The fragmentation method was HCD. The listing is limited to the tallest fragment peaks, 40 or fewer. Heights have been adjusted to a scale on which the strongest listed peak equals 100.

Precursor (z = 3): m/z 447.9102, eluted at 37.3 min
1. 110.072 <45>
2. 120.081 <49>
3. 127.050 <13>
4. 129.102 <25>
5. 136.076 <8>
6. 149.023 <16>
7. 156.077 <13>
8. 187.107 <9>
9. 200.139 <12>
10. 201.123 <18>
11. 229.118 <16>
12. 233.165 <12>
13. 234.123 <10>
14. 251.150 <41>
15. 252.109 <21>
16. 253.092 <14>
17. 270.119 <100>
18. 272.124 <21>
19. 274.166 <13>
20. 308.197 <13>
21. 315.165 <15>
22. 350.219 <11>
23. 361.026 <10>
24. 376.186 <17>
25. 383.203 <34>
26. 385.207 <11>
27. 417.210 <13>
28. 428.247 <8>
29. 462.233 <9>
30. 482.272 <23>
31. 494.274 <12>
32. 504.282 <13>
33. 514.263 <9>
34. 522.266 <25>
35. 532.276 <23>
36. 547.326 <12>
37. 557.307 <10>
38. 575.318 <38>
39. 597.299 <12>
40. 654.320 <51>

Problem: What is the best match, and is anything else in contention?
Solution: AKDLFIGDVIHN [0.99]

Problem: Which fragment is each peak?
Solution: 270.12 (y2) | 383.20 (y3) | 482.27 (y4) | 597.30 (y5) | 654.32 (y6) | 200.14 (b2) | 315.17 (b3) | 428.25 (b4) | 575.32 (b5) | 252.11 (y2-H2O) | 253.09 (y2-NH3) | 127.05 (y2-NH3++) | 557.31 (b5-H2O) | 547.33 (a5) | 201.12 (int DL-CO) | 229.12 (int DL) | 251.15 (int IH) | 272.12 (int GDV) | 350.22 (int VIH) | 376.19 (int DLF) | 385.21 (int IGDV) | 504.28 (int KDLF) | 110.07 (imm. H) | 120.08 (imm. F)

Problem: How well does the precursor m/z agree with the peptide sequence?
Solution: Taking 447.9102 as the calculated m/z, the error equals -0.1 ppm.

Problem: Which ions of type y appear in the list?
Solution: y2, y3, y4, y5 and y6.

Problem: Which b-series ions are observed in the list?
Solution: b2, b3, b4 and b5.